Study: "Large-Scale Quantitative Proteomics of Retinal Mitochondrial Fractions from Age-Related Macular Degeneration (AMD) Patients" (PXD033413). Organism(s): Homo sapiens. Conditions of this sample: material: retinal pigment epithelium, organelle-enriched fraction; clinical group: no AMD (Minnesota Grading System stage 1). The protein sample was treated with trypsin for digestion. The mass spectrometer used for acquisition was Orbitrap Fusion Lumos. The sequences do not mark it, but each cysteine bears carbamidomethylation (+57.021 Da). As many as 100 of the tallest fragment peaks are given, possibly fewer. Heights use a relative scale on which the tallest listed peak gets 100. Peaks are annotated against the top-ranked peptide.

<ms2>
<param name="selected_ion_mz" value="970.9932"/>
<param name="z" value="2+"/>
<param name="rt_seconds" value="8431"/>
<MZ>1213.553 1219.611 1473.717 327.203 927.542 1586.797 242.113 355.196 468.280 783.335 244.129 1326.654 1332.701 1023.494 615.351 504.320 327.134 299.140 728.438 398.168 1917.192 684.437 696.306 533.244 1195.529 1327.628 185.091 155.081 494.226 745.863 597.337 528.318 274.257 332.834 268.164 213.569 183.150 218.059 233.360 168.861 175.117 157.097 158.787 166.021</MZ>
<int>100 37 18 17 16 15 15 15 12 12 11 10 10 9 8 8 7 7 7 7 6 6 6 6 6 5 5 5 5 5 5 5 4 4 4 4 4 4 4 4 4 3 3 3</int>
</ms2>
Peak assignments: y5 at 533.244; y6 +Y at 696.306; y7 +S at 783.335; y11 at 1213.553; y12 +I at 1326.654; y13 +F at 1473.717; y14 +I at 1586.797; b2 +SP at 185.091; b3 +G at 242.113; b4 +I at 355.196; b5 +I at 468.280; b6 +F at 615.351; b7 +I at 728.438; y11-H2O at 1195.529; b6-H2O at 597.337; a2 at 157.097; a4 at 327.203; PG internal at 155.081; PGI internal at 268.164; PGIIF internal at 528.318
Peptide matches: {"SPGIIFIPGYLSYMN(-nh3)GTK": "70%"}
Neutral mass: 1939.972 Da